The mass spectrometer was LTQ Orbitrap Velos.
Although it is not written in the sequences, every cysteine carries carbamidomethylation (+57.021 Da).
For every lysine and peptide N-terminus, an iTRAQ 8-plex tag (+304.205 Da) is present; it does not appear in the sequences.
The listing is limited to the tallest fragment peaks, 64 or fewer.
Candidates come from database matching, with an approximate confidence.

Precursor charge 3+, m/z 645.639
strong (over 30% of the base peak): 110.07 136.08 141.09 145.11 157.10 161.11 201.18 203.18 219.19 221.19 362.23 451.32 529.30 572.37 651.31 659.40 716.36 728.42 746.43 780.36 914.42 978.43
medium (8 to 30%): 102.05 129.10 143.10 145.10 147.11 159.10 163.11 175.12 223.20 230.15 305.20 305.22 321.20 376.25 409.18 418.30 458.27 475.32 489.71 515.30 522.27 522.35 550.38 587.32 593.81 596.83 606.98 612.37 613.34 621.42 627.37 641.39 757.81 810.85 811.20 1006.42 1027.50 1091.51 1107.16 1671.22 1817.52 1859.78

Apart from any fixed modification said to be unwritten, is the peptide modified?
Yes, specifically phosphorylation on S7 and oxidation on M12.

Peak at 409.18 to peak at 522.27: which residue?
The gap equals 113.09 and corresponds to leucine or isoleucine (L/I), which has a residue mass of 113.08.

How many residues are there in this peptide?
Number of residues: 14.

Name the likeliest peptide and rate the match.
* GPLSSIS[+79.9663]EEEIM[+15.9949]SR, 99%

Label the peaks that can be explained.
175.12 (y1), 409.18 (y3), 522.27 (y4), 651.31 (y5), 780.36 (y6), 362.23 (b1), 572.37 (b3), 659.40 (b4), 746.43 (b5), 458.27 (y4-CH4SO), 587.32 (y5-CH4SO), 716.36 (y6-CH4SO), 978.43 (y8-H3PO4), 489.71 (y8-H3PO4²⁺), 1091.51 (y9-H3PO4), 641.39 (b4-H2O), 728.42 (b5-H2O), 102.05 (immonium E), 305.22 (whole tag)

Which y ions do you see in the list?
y1, y3, y4, y5 and y6.

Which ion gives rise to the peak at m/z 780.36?
The peak at m/z 780.36 is assigned to y6, which represents the last 6 residues (EEIMSR), charge 1+.

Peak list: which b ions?
b1, b3, b4 and b5.